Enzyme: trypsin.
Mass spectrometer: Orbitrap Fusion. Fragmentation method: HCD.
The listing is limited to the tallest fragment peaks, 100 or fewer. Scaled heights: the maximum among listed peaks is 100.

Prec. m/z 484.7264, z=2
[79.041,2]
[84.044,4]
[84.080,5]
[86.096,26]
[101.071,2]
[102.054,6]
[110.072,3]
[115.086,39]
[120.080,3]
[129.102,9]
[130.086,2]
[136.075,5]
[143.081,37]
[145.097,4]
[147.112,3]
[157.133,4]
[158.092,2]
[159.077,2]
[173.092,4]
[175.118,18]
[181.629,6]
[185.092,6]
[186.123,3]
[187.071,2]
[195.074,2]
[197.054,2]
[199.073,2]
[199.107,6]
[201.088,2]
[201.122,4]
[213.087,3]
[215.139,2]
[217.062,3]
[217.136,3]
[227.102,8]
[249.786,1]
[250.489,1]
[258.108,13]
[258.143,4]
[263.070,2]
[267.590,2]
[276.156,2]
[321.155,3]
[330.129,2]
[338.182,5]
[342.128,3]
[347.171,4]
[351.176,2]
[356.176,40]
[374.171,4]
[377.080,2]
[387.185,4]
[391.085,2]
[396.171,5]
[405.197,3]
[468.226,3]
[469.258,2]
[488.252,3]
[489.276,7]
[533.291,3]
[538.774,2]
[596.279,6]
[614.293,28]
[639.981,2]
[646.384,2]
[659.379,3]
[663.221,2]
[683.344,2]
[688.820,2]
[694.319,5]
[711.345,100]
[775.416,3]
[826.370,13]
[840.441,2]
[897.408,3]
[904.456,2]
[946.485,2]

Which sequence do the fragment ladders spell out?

Taking the precursor at m/z 484.7264 with its charge of 2+, we get a neutral mass of 967.438 Da.

y-ion ladder, read starting at the C-terminus, from H2O plus a proton (19.018):
y1 175.118: +156.100 = R
y2 338.182: +163.064 = Y
y4 614.293: +276.111 = a gap consistent with E + F
y5 711.345: +97.052 = P
y6 826.370: +115.025 = D
y7 897.408: +71.038 = A
From the last y ion to the whole peptide (MH+): 71.04 = A

b ladder (N-terminus first), start = proton (1.007):
b2 143.081: +142.074 = maybe A + A
b3 258.108: +115.027 = D

Together the steps give AADP<276.111>YR, with each open stretch written as its mass.

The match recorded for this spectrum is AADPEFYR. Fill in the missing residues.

276.111 Da is EF, whose residues add up to 276.111.
Peptide mass: 967.440 Da (calculated).

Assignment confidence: near certain, 99%
Annotated peaks: [(84.04, "Imm-E-18"), (102.05, "Imm-E"), (115.09, "a2"), (120.08, "Imm-F"), (136.08, "Imm-Y"), (143.08, "b2"), (158.09, "y1-17"), (159.08, "int(AD-28)"), (175.12, "y1"), (185.09, "int(DP-28)"), (187.07, "int(AD)"), (199.11, "int(PE-28)"), (213.09, "int(DP)"), (227.10, "int(PE)"), (258.11, "b3"), (321.16, "y2-17"), (338.18, "y2"), (342.13, "int(DPE)"), (347.17, "y5-18^2"), (356.18, "y5^2"), (374.17, "int(PEF)"), (468.23, "y3-17"), (596.28, "y4-18"), (614.29, "y4"), (694.32, "y5-17"), (711.35, "y5"), (826.37, "y6"), (897.41, "y7")]